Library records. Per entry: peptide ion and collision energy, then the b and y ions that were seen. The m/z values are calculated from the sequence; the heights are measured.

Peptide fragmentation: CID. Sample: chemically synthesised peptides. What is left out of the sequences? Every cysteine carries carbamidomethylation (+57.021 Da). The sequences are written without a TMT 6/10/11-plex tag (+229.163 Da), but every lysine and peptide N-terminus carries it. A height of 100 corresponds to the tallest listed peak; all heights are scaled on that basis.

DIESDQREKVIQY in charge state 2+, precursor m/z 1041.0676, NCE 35
345.197 [10] <b1>;
458.281 [4] <b2>;
587.324 [9] <b3>;
601.796 [1] <b8^2>;
646.880 [26] <y8^2>;
674.356 [3] <b4>;
704.393 [1] <y9^2>;
747.909 [12] <y10^2>;
780.425 [18] <b9^2>;
789.383 [69] <b5>;
812.431 [2] <y11^2>;
829.959 [35] <b10^2>;
868.973 [100] <y12^2>;
879.550 [11] <y5>;
886.501 [39] <b11^2>;
917.441 [6] <b6>;
950.531 [65] <b12^2>;
1008.593 [8] <y6>;
1073.542 [2] <b7>;
1164.694 [3] <y7>;
1202.585 [6] <b8>;
1292.752 [35] <y8>;
1407.779 [1] <y9>;
1494.811 [6] <y10>;
1623.854 [2] <y11>;
1736.938 [2] <y12>

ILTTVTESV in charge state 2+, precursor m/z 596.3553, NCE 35
205.118 [30] <y2>;
334.161 [9] <y3>;
343.254 [12] <b1>;
435.209 [48] <y4>;
456.338 [9] <b2>;
534.277 [12] <y5>;
557.386 [30] <b3>;
635.325 [6] <y6>;
658.434 [9] <b4>;
736.372 [6] <y7>;
757.502 [97] <b5>;
849.456 [9] <y8>;
858.550 [36] <b6>;
987.592 [100] <b7>;
1074.624 [3] <b8>

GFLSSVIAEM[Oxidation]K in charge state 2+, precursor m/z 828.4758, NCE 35
287.192 [7] <b1>;
376.276 [22] <y1>;
434.260 [43] <b2>;
523.311 [33] <y2>;
547.344 [48] <b3>;
634.376 [36] <b4>;
652.354 [15] <y3>;
685.384 [2] <y10^2>;
721.408 [49] <b5>;
723.391 [47] <y4>;
820.477 [18] <b6>;
836.475 [17] <y5>;
933.561 [100] <b7>;
935.543 [18] <y6>;
1004.598 [64] <b8>;
1022.575 [23] <y7>;
1109.607 [38] <y8>;
1133.640 [85] <b9>;
1222.691 [19] <y9>;
1280.676 [10] <b10>;
1369.760 [5] <y10>

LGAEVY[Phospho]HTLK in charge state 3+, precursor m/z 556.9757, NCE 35
343.254 [8] <b1>;
364.237 [14] <y4^2>;
376.276 [48] <y1>;
400.276 [3] <b2>;
471.313 [7] <b3>;
485.752 [16] <y5^2>;
489.360 [72] <y2>;
535.286 [26] <y6^2>;
540.260 [53] <b7^2>;
590.407 [100] <y3>;
599.807 [2] <y7^2>;
600.355 [36] <b4>;
635.326 [2] <y8^2>;
647.326 [12] <b9^2>;
663.836 [7] <y9^2>;
699.424 [37] <b5>;
727.466 [12] <y4>;
942.453 [35] <b6>;
970.496 [1] <y5>

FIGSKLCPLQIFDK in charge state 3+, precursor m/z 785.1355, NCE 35
376.276 [76] <y1>;
377.239 [27] <b1>;
490.323 [14] <b2>;
491.303 [19] <y2>;
496.803 [25] <y6^2>;
545.329 [5] <y7^2>;
547.344 [4] <b3>;
552.863 [28] <b6^2>;
625.344 [3] <y8^2>;
632.878 [81] <b7^2>;
638.371 [61] <y3>;
681.886 [8] <y9^2>;
737.946 [68] <b9^2>;
751.455 [48] <y4>;
801.976 [69] <b10^2>;
858.518 [62] <b11^2>;
860.515 [7] <y10^2>;
879.514 [20] <y5>;
904.031 [5] <y11^2>;
932.052 [40] <b12^2>;
989.084 [2] <y13^2>;
989.565 [100] <b13^2>;
991.634 [8] <b5>;
992.598 [8] <y6>;
1089.651 [59] <y7>;
1104.718 [10] <b6>;
1249.681 [11] <y8>;
1264.749 [12] <b7>;
1362.765 [5] <y9>;
1474.886 [3] <b9>;
1602.944 [3] <b10>;
1716.028 [1] <b11>

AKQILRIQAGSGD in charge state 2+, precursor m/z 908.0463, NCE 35
301.207 [8] <b1>;
335.120 [1] <y4>;
406.157 [3] <y5>;
458.746 [4] <y9^2>;
515.288 [3] <y10^2>;
534.215 [4] <y6>;
579.317 [3] <y11^2>;
584.900 [52] <b6^2>;
641.442 [58] <b7^2>;
647.299 [4] <y7>;
658.465 [24] <b2>;
705.471 [100] <b8^2>;
740.990 [51] <b9^2>;
757.946 [20] <y12^2>;
769.501 [46] <b10^2>;
786.524 [34] <b3>;
803.401 [25] <y8>;
813.017 [58] <b11^2>;
841.528 [92] <b12^2>;
916.485 [14] <y9>;
1012.692 [24] <b5>;
1029.569 [15] <y10>;
1157.627 [15] <y11>;
1168.793 [13] <b6>;
1281.877 [13] <b7>;
1409.936 [4] <b8>;
1514.885 [13] <y12>

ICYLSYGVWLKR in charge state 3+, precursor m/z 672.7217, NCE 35
343.254 [7] <b1>;
416.274 [2] <y4^2>;
465.808 [1] <y5^2>;
494.319 [4] <y6^2>;
503.285 [7] <b2>;
532.377 [2] <y2>;
575.850 [3] <y7^2>;
619.366 [10] <y8^2>;
645.461 [9] <y3>;
666.348 [9] <b3>;
757.440 [10] <y10^2>;
779.432 [7] <b4>;
831.540 [7] <y4>;
837.455 [49] <y11^2>;
866.464 [8] <b5>;
921.523 [25] <b11^2>;
930.609 [100] <y5>;
987.630 [5] <y6>;
1029.528 [2] <b6>;
1086.549 [10] <b7>;
1150.693 [1] <y7>;
1185.618 [10] <b8>;
1237.725 [3] <y8>

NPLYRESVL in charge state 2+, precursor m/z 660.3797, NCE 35
231.170 [2] <y2>;
344.213 [52] <b1>;
437.261 [12] <b5^2>;
441.266 [4] <b2>;
501.782 [15] <b6^2>;
545.298 [41] <b7^2>;
554.350 [41] <b3>;
594.832 [53] <b8^2>;
717.413 [29] <b4>;
766.409 [9] <y6>;
879.493 [4] <y7>;
976.546 [100] <y8>;
1089.589 [3] <b7>;
1188.657 [1] <b8>

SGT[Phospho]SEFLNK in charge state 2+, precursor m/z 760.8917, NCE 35
317.202 [4] <b1>;
374.224 [3] <b2>;
375.739 [1] <y4^2>;
376.276 [12] <y1>;
490.319 [13] <y2>;
555.238 [6] <b3>;
602.794 [1] <y8^2>;
603.403 [15] <y3>;
642.270 [1] <b4>;
750.471 [17] <y4>;
771.312 [5] <b5>;
879.514 [11] <y5>;
918.381 [6] <b6>;
966.546 [100] <y6>;
1031.465 [7] <b7>;
1145.508 [5] <b8>;
1204.581 [1] <y8>

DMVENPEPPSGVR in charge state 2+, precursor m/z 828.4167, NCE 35
345.197 [14] <b1>;
418.241 [1] <y4>;
476.238 [14] <b2>;
515.294 [2] <y5>;
575.306 [14] <b3>;
612.346 [100] <y6>;
704.349 [31] <b4>;
741.389 [1] <y7>;
818.392 [13] <b5>;
838.442 [14] <y8>;
915.444 [5] <b6>;
952.485 [20] <y9>;
1044.487 [69] <b7>;
1081.527 [12] <y10>;
1180.596 [7] <y11>;
1311.636 [9] <y12>;
1481.714 [2] <b12>

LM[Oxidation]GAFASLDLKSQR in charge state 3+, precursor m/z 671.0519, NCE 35
343.254 [31] <b1>;
374.237 [6] <y4^2>;
390.210 [12] <y3>;
430.779 [19] <y5^2>;
488.293 [31] <y6^2>;
490.290 [6] <b2>;
544.835 [12] <y7^2>;
547.311 [12] <b3>;
588.351 [25] <y8^2>;
697.404 [19] <y10^2>;
732.922 [12] <y11^2>;
747.467 [19] <y4>;
761.433 [56] <y12^2>;
765.417 [25] <b5>;
811.473 [44] <b11^2>;
834.951 [75] <y13^2>;
836.454 [25] <b6>;
854.989 [12] <b12^2>;
860.552 [25] <y5>;
919.018 [62] <b13^2>;
923.486 [12] <b7>;
975.578 [12] <y6>;
1088.662 [44] <y7>;
1151.597 [100] <b9>;
1175.695 [6] <y8>

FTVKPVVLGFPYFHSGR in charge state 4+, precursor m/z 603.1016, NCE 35
228.619 [2] <y4^2>;
302.154 [3] <y5^2>;
319.172 [5] <y3>;
377.239 [4] <b1>;
383.685 [1] <y6^2>;
432.212 [48] <y7^2>;
456.231 [12] <y4>;
467.810 [20] <b4^2>;
478.286 [5] <b2>;
505.746 [8] <y8^2>;
516.336 [2] <b5^2>;
534.257 [5] <y9^2>;
565.871 [19] <b6^2>;
577.355 [4] <b3>;
590.799 [5] <y10^2>;
615.405 [29] <b7^2>;
640.333 [2] <y11^2>;
671.947 [18] <b8^2>;
697.745 [7] <b14^3>;
700.458 [100] <b9^2>;
726.755 [1] <b15^3>;
766.363 [9] <y6>;
773.992 [91] <b10^2>;
863.416 [34] <y7>;
904.050 [5] <b12^2>;
977.584 [3] <b13^2>;
1010.484 [1] <y8>;
1067.506 [3] <y9>

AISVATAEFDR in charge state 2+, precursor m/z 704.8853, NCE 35
290.146 [2] <y2>;
301.207 [40] <b1>;
414.291 [37] <b2>;
437.214 [46] <y3>;
501.323 [32] <b3>;
554.785 [3] <y10^2>;
566.257 [5] <y4>;
600.392 [36] <b4>;
637.294 [13] <y5>;
671.429 [47] <b5>;
738.342 [20] <y6>;
772.477 [36] <b6>;
809.379 [43] <y7>;
843.514 [21] <b7>;
908.447 [27] <y8>;
972.556 [78] <b8>;
995.479 [100] <y9>;
1108.563 [67] <y10>;
1119.625 [10] <b9>;
1234.652 [89] <b10>